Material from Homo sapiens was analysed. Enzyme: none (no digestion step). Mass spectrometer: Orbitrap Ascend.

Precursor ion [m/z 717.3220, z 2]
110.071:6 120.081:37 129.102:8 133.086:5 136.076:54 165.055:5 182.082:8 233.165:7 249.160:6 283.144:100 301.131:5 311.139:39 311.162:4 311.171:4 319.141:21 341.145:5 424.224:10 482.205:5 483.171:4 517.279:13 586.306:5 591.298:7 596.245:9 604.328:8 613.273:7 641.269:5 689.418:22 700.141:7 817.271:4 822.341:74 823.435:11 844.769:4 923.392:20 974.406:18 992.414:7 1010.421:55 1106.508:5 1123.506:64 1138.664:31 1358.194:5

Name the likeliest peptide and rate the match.
* FYLSTPENYHY (confidence 0.99)

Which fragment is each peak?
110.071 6 imm. H
120.081 37 imm. F
129.102 8 unassigned
133.086 5 unassigned
136.076 54 imm. Y
165.055 5 unassigned
182.082 8 y1
233.165 7 unassigned
249.160 6 unassigned
283.144 100 a2
301.131 5 y2-H2O
311.139 39 b2
311.162 4 unassigned
311.171 4 unassigned
319.141 21 y2
341.145 5 internal-PEN
424.224 10 b3
482.205 5 y3
483.171 4 unassigned
517.279 13 unassigned
586.306 5 unassigned
591.298 7 unassigned
596.245 9 y4
604.328 8 unassigned
613.273 7 unassigned
641.269 5 internal-PENYH
689.418 22 unassigned
700.141 7 unassigned
817.271 4 unassigned
822.341 74 y6
823.435 11 unassigned
844.769 4 unassigned
923.392 20 y7
974.406 18 unassigned
992.414 7 y8-H2O
1010.421 55 y8
1106.508 5 unassigned
1123.506 64 y9
1138.664 31 unassigned
1358.194 5 unassigned

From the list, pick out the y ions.
y1, y2, y3, y4, y6, y7, y8 and y9.

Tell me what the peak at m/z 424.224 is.
mz=424.224; ion=b3; description=the first 3 residues (FYL), charge 1+

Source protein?
Unconventional myosin-X (MYO10, Q9HD67), residues 278 to 288.